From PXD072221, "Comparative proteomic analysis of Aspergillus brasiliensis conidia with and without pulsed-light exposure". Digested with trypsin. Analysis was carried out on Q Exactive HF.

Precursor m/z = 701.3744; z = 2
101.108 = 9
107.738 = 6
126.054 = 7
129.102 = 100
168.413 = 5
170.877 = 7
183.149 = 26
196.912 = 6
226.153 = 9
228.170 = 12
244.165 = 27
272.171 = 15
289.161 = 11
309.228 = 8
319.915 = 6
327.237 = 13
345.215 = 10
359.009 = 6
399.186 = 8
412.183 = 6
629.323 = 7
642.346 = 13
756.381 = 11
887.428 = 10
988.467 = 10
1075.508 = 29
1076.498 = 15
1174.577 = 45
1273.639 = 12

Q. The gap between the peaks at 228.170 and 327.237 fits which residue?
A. Spacing 99.067 -> valine (V), residue mass 99.068.

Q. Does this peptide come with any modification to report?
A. Nope.

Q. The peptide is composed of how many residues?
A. 13 residues.

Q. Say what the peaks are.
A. 244.17 y2 | 345.22 y3 | 642.35 y6 | 756.38 y7 | 887.43 y8 | 988.47 y9 | 1075.51 y10 | 1174.58 y11 | 1273.64 y12 | 228.17 b2 | 327.24 b3 | 129.10 y1-H2O | 226.15 y2-H2O | 309.23 b3-H2O | 629.32 b6-NH3 | 101.11 a1 | 399.19 int(PAET) | 412.18 int(NPAE)

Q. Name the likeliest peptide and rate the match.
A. KVVSTMNPAETPK (0.99)

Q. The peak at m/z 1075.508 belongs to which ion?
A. The annotation at m/z 1075.508 is y10, which stands for the last 10 residues (STMNPAETPK), charge 1+.

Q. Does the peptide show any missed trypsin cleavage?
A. Missed sites: 1, after K1.

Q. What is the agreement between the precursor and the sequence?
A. Calc. m/z 701.3740, error +0.6 ppm.

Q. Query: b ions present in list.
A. b2 and b3.